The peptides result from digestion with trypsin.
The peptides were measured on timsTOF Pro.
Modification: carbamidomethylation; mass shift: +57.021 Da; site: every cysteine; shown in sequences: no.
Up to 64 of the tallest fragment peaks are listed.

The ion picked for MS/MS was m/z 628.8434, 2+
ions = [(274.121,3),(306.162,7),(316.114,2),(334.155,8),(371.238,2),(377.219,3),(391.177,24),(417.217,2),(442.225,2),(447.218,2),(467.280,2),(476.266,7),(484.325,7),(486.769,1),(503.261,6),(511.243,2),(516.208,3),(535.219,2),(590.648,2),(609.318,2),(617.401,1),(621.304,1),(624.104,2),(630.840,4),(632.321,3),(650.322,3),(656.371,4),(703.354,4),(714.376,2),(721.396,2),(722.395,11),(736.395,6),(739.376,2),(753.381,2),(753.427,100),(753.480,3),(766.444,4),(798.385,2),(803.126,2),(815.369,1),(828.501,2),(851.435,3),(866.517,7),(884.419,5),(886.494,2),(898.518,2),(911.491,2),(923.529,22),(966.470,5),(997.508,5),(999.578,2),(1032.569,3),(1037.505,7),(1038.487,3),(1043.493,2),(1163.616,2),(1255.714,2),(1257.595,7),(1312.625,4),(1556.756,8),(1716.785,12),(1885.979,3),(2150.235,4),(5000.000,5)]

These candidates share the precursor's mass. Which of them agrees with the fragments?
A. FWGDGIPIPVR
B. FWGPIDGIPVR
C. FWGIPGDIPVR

Answer: C
Matches among the b and y ions: 6 for A, 7 for B and 9 for C.

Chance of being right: 0.95
Annotated peaks: 306.16 a2, 334.16 b2, 371.24 y3, 377.22 y7^2, 391.18 b3, 484.33 y4, 656.37 y6, 736.40 y7-NH3, 753.43 y7, 866.52 y8, 923.53 y9